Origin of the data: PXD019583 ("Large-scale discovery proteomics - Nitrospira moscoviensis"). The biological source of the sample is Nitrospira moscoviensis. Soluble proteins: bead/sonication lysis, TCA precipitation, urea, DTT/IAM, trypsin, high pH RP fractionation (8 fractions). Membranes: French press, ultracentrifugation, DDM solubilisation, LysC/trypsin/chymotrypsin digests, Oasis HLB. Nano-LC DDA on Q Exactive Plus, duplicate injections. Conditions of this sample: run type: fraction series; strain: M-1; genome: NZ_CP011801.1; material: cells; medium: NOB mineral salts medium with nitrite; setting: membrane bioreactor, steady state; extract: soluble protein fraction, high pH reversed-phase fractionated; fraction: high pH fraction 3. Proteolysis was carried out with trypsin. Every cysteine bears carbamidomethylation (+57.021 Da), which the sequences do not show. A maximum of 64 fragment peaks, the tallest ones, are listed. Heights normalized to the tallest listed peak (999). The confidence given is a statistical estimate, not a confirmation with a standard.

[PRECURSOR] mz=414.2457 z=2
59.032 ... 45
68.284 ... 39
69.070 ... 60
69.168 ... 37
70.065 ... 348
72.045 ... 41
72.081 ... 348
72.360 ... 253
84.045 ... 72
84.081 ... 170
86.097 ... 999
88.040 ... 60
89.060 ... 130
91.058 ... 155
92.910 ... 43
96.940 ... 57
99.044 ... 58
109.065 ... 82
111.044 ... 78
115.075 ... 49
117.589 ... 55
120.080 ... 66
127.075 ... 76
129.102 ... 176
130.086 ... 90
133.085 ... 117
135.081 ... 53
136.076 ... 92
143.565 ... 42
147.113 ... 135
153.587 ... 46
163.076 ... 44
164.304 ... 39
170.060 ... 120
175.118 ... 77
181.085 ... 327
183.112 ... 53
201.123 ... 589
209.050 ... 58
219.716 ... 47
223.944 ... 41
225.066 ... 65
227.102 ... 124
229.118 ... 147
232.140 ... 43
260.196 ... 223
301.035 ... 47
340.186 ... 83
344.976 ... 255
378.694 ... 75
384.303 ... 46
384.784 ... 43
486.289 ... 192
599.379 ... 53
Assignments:
y1 +K: 147.113
y2 +L: 260.196
y4 +PE: 486.289
y5 +I: 599.379
b2 +DL: 229.118
y1-H2O: 129.102
y1-NH3: 130.086
a1: 88.040
a2: 201.123
internal PE: 227.102
internal IPE: 340.186
immonium P: 70.065
immonium E-H2O: 84.045
immonium K-NH3: 84.081
immonium L/I: 86.097
Match: DLIPELK - strong
Modified residues: none
Elemental formula: C38H66N8O12
Monoisotopic mass: 826.4800 Da
Error: -3.8 ppm
Intensity explained: 50%
Observed mass: 826.477 Da